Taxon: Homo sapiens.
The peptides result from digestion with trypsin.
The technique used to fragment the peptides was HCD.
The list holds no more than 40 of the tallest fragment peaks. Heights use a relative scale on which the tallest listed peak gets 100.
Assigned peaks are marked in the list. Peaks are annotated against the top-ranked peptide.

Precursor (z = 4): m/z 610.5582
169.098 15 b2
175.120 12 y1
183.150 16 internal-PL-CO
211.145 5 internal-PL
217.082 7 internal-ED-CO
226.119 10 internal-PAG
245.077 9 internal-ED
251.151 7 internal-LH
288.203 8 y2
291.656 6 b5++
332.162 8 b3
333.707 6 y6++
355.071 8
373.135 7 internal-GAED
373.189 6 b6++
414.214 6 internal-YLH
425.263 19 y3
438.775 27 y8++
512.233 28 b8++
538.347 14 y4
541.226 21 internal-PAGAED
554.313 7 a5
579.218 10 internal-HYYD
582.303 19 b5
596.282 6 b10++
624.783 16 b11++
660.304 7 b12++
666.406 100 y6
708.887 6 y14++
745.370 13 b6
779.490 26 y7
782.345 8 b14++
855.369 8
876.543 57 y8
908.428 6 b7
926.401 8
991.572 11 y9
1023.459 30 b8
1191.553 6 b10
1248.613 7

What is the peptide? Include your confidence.
PAYLHYYDPAGAEDPLGAIHLR
Match probability: 99%

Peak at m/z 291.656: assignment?
m/z 291.656 is identified as b5++, representing the first 5 residues (PAYLH), charge 2+.

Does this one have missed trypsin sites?
None were missed.